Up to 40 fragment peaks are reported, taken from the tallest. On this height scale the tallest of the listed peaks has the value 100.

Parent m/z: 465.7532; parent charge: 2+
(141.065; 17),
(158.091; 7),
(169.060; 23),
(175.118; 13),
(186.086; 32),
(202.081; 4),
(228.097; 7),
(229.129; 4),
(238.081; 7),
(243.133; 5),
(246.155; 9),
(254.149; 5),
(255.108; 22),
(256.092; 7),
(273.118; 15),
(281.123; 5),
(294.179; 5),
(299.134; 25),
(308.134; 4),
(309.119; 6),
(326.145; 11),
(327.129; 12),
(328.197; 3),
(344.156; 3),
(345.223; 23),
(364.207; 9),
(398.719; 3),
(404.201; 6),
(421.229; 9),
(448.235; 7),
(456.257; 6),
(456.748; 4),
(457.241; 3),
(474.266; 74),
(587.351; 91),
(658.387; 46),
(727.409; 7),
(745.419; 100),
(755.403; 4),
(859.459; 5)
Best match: ANSAIEVAR [99%]
Modifications: none
Monoisotopic mass: 929.4930 Da
Share of listed intensity explained: 85%
Bonds covered: 8 of 8
Order not shown by the fragments: none
Peak annotations:
(141.065; 17) <?>,
(158.091; 7) <a2+>,
(169.060; 23) <b2-NH3+>,
(175.118; 13) <y1+>,
(186.086; 32) <b2+>,
(202.081; 4) <int. NS>,
(228.097; 7) <?>,
(229.129; 4) <y2-NH3+>,
(238.081; 7) <?>,
(243.133; 5) <int. IE>,
(246.155; 9) <y2+>,
(254.149; 5) <?>,
(255.108; 22) <b3-H2O+>,
(256.092; 7) <b3-NH3+>,
(273.118; 15) <b3+>,
(281.123; 5) <?>,
(294.179; 5) <y5++>,
(299.134; 25) <?>,
(308.134; 4) <?>,
(309.119; 6) <?>,
(326.145; 11) <b4-H2O+>,
(327.129; 12) <b4-NH3+>,
(328.197; 3) <y3-NH3+>,
(344.156; 3) <b4+>,
(345.223; 23) <y3+>,
(364.207; 9) <y7-H2O++>,
(398.719; 3) <?>,
(404.201; 6) <?>,
(421.229; 9) <y8-H2O++>,
(448.235; 7) <?>,
(456.257; 6) <y4-H2O+>,
(456.748; 4) <parent-H2O++>,
(457.241; 3) <b5+>,
(474.266; 74) <y4+>,
(587.351; 91) <y5+>,
(658.387; 46) <y6+>,
(727.409; 7) <y7-H2O+>,
(745.419; 100) <y7+>,
(755.403; 4) <?>,
(859.459; 5) <y8+>

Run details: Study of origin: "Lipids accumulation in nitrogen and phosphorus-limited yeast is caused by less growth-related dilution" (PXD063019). Organisms in this study: Yarrowia lipolytica and Rhodotorula toruloides. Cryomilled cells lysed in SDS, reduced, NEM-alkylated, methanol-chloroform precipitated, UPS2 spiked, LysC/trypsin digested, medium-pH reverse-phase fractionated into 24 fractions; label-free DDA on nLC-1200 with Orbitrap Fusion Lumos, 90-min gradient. Recorded for this sample: strain: IFO0880; material: cells; method: label-free data-dependent acquisition, Orbitrap Fusion Lumos. The digest was prepared with trypsin. Which fragmentation method? HCD.